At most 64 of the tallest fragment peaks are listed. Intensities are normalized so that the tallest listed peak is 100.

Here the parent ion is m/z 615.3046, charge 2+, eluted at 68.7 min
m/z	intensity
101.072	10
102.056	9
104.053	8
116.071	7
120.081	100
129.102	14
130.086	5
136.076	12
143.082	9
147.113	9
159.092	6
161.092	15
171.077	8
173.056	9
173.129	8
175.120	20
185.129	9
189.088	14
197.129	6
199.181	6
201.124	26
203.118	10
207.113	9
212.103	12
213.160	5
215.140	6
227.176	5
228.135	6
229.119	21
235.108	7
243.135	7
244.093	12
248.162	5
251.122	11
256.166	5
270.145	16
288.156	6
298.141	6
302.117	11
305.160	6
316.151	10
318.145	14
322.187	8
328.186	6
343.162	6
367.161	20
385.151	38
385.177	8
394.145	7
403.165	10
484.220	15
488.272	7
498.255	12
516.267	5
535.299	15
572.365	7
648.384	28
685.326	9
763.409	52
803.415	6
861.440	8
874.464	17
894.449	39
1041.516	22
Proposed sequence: TSFMDLNVFR
Confidence in the match: 99%
Modifications: none
Formula: C55H84N14O16S
Error: +2.9 ppm
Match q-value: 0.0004
Protein match: Steroid hormone receptor ERR2-like (LOC116297151, A0A6P8I7Y4)
Measured neutral mass: 1228.595 Da
Residues whose order the peaks leave open: T1-S2, N7-V8
Assignments:
101.072	10	unassigned
102.056	9	unassigned
104.053	8	immonium M
116.071	7	unassigned
120.081	100	immonium F
129.102	14	unassigned
130.086	5	unassigned
136.076	12	unassigned
143.082	9	unassigned
147.113	9	unassigned
159.092	6	unassigned
161.092	15	a_2+
171.077	8	b_2-H2O+
173.056	9	unassigned
173.129	8	unassigned
175.120	20	y_1+
185.129	9	unassigned
189.088	14	b_2+
197.129	6	unassigned
199.181	6	unassigned
201.124	26	int(DL-CO)
203.118	10	unassigned
207.113	9	int(SF-CO)
212.103	12	unassigned
213.160	5	unassigned
215.140	6	unassigned
227.176	5	unassigned
228.135	6	int(LN)
229.119	21	int(DL)
235.108	7	int(SF)
243.135	7	unassigned
244.093	12	unassigned
248.162	5	unassigned
251.122	11	unassigned
256.166	5	unassigned
270.145	16	unassigned
288.156	6	unassigned
298.141	6	unassigned
302.117	11	unassigned
305.160	6	y_2-NH3+
316.151	10	unassigned
318.145	14	b_3-H2O+
322.187	8	y_2+
328.186	6	unassigned
343.162	6	int(DLN)
367.161	20	unassigned
385.151	38	unassigned
385.177	8	unassigned
394.145	7	int(FMD)
403.165	10	unassigned
484.220	15	unassigned
488.272	7	unassigned
498.255	12	unassigned
516.267	5	unassigned
535.299	15	y_4+
572.365	7	unassigned
648.384	28	y_5+
685.326	9	unassigned
763.409	52	y_6+
803.415	6	unassigned
861.440	8	unassigned
874.464	17	unassigned
894.449	39	y_7+
1041.516	22	y_8+

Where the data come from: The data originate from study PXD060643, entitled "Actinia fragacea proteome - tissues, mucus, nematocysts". The sample was taken from Actinia fragacea. The sample: extract: SDT buffer protein extract, trypsin digest. Enzyme used for proteolysis: trypsin. For these measurements the instrument was Q Exactive HF and fragmentation was done by HCD.